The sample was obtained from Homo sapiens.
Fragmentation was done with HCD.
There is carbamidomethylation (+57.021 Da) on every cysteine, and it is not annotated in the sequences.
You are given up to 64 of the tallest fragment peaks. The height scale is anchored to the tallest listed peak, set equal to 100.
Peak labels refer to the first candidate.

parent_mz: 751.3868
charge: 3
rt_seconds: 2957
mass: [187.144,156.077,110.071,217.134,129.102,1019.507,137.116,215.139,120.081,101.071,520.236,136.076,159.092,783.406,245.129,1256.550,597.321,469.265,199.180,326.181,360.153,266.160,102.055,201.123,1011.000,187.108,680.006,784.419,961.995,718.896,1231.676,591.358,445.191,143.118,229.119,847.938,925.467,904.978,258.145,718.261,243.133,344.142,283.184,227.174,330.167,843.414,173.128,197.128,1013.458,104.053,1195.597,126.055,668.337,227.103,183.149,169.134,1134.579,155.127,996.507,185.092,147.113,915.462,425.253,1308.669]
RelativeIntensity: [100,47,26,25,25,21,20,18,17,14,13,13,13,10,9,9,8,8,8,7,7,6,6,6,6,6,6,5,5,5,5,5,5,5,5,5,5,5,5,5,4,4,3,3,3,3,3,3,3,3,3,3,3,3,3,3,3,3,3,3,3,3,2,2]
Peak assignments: 101.071 = imm. Q, 102.055 = imm. E, 110.071 = imm. H, 156.077 = y1, 187.144 = a2, 197.128 = b2-18, 201.123 = int. ID-28, 215.139 = b2, 229.119 = int. ID, 243.133 = int. LE, 258.145 = int. EK, 326.181 = y3, 330.167 = b3, 425.253 = y4, 445.191 = b4, 668.337 = y6, 680.006 = y18^3+, 718.896 = y13^2+, 783.406 = y14^2+, 847.938 = y15^2+, 925.467 = y8, 961.995 = y17^2+, 996.507 = y9, 1011.000 = y18-17^2+, 1019.507 = y18^2+, 1195.597 = y11, 1308.669 = y12
Candidate sequences:
- TIDDLEEKLAQAKEENVGLH	99%
Modifications: none | Calculated mass: 2251.1332 Da | Bond coverage: 14 of 19 | From protein: Tropomyosin alpha-4 chain (TPM4, P67936)